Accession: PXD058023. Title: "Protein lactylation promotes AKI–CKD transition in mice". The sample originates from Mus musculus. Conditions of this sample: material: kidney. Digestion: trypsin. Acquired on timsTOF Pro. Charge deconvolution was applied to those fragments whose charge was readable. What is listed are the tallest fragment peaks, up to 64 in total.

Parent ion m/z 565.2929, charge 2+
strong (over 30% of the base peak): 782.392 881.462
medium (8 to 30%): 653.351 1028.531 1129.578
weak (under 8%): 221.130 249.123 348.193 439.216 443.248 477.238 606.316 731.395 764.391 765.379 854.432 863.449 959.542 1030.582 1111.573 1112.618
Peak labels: 439.216 y3 +YEK, 653.351 y4 +K(hib), 782.392 y5 +E, 881.462 y6 +V, 1028.531 y7 +F, 249.123 b2 +TF, 348.193 b3 +V, 477.238 b4 +E, 854.432 b6 +K(hib)Y, 764.391 y5-18, 863.449 y6-18, 221.130 a2, 1129.578 p, 443.248 VEK(hib) internal, 606.316 VEK(hib)Y internal
Interpretation: TFVEK(hib)YEK, probability 90%
PTMs: hydroxyisobutyrylation on K5; Formula: C53H80N10O17; Calculated monoisotopic mass: 1128.5703 Da; Mass error: +0.8 ppm; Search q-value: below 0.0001; Protein match: Hsp90 co-chaperone Cdc37 (Cdc37, Q61081); Protein positions: 151-158; Species: Mus musculus; Residues whose order the peaks leave open: E7-K8